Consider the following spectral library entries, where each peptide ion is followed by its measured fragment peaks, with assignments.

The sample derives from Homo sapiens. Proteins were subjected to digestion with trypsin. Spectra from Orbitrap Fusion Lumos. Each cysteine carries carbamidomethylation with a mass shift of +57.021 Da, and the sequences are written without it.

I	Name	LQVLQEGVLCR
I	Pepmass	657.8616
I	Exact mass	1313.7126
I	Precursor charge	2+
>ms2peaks
120.080;133
129.102;598
130.086;84
131.117;127
136.075;71
143.117;107
147.112;172
171.112;88
175.119;107 (y1)
197.127;128
213.086;73
215.139;184
221.103;104
225.123;117 (b2-NH3)
231.097;86
242.149;613 (b2)
242.185;360
249.098;209
253.092;143
256.165;227
267.109;282
303.205;75
310.213;74
320.135;147
323.244;123
330.168;82
331.168;138
338.146;200
341.216;206 (b3)
341.255;303
345.167;83
401.708;140
413.181;77
448.233;72 (y3)
487.252;96
493.203;114
499.768;157
536.273;160
579.328;81
604.322;202 (y5)
627.278;83
689.325;111
690.358;76
733.365;232 (y6)
747.400;77
748.349;81
749.355;149
751.432;143
754.371;87
802.407;148
844.393;125 (y7-NH3)
861.425;413 (y7)
864.517;141
876.444;95
972.509;70
973.497;801
974.503;999 (y8)
977.597;145
998.521;137
1012.470;139
1048.635;324
1072.557;198
1073.572;647 (y9)
1101.522;108
Est. probability: 99%

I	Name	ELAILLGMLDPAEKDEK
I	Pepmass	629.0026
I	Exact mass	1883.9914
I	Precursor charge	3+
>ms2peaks
157.133;147 (int(LA-CO))
161.073;82 (int(GM-CO))
175.118;63
185.128;117 (int(LA))
189.068;61 (int(GM))
197.102;98
197.128;105
199.180;251 (int(IL-CO))
215.138;522 (a2)
225.097;337
225.122;65 (b2-H2O)
227.175;165 (int(IL))
243.133;169 (b2)
258.144;117 (y2-H2O)
268.164;67
276.154;213 (y2)
284.196;114 (int(LLG))
285.156;75
296.160;104 (b3-H2O)
298.212;162 (int(LAI))
302.153;134 (int(LGM))
314.170;169 (b3)
338.181;121
381.249;273
387.242;56
391.183;64 (y3)
408.708;135 (y7++)
409.244;286 (b4-H2O)
415.238;73 (int(LLGM))
417.181;67 (int(GMLD))
427.253;86 (b4)
519.278;96 (y4)
522.330;91 (b5-H2O)
522.767;65 (y9++)
530.262;124
538.298;65
541.260;82 (int(PAEKD))
577.312;99
588.285;54 (y10++)
616.794;388 (y11++)
620.359;90
648.338;103
670.304;57 (int(PAEKDE))
673.336;351 (y12++)
685.361;85
719.354;95 (y6)
729.880;310 (y13++)
747.416;110
772.397;252
798.398;73 (y7-H2O)
816.409;999 (y7)
821.939;87 (y15++)
822.442;101 (y15++ iso1)
860.499;85
919.467;305
931.436;391 (y8)
957.435;87
973.584;103
1032.551;205
1044.519;262 (y9)
1070.507;61
1175.555;90 (y10)
1232.580;372 (y11)
1345.662;103 (y12)
Est. probability: 99%

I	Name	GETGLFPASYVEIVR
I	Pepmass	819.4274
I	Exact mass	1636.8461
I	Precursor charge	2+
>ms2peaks
135.555;35
143.117;85
143.399;34
147.112;171
159.091;57
169.133;95
175.118;83 (y1)
187.071;57 (b2)
197.127;126
207.113;56
212.017;49
213.086;70
219.149;121
227.175;84
242.154;48
246.181;51
247.143;132
256.791;44
272.161;57 (int(TGL))
284.118;49
300.155;46
301.185;64
311.181;49
332.192;75
340.257;67
343.232;938
376.186;86
387.268;68 (y3)
424.558;46
430.229;70
444.280;423
477.236;89
479.258;67
573.326;102
703.590;58
760.432;72 (y6-H2O)
775.428;62
781.465;90
801.444;151
802.437;59
844.445;118
865.472;75 (y7)
936.518;55 (y8)
1033.561;999 (y9)
1180.625;260 (y10)
1182.621;78
Est. probability: 99%